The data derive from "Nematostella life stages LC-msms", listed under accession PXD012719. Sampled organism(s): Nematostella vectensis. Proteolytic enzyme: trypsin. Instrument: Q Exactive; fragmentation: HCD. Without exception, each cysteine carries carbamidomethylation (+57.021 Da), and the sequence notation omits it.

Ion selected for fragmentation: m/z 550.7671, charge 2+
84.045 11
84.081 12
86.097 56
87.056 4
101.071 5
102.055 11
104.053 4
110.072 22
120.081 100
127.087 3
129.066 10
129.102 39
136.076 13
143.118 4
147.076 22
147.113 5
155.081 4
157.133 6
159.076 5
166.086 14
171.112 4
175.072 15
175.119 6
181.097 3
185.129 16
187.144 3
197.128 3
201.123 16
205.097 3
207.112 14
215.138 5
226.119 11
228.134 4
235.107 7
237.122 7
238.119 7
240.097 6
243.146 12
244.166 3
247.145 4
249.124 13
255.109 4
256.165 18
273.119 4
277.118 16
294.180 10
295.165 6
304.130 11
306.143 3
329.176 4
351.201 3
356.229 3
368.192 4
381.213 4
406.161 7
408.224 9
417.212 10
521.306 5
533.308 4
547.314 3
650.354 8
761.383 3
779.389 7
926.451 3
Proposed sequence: SSFEEINKF (firm, 99%)
Molecular formula: C50H73N11O17; Bonds covered: 7 of 8; Source protein: Small monomeric GTPase (NEMVEDRAFT_v1g187679, A7SAS1); Location: 96-104; Protein's organism: Nematostella vectensis; Neutral mass: 1099.520 Da; Termini: one end was not made by the enzyme
Labelled peaks: 84.05 immonium E-H2O, 84.08 immonium K-NH3, 86.10 immonium L/I, 87.06 immonium N, 102.06 immonium E, 120.08 immonium F, 147.08 a2+, 166.09 y1+, 175.07 b2+, 294.18 y2+, 304.13 b3-H2O+, 356.23 internal INK, 406.16 internal FEE, 408.22 y3+, 521.31 y4+, 650.35 y5+, 761.38 y6-H2O+, 779.39 y6+, 926.45 y7+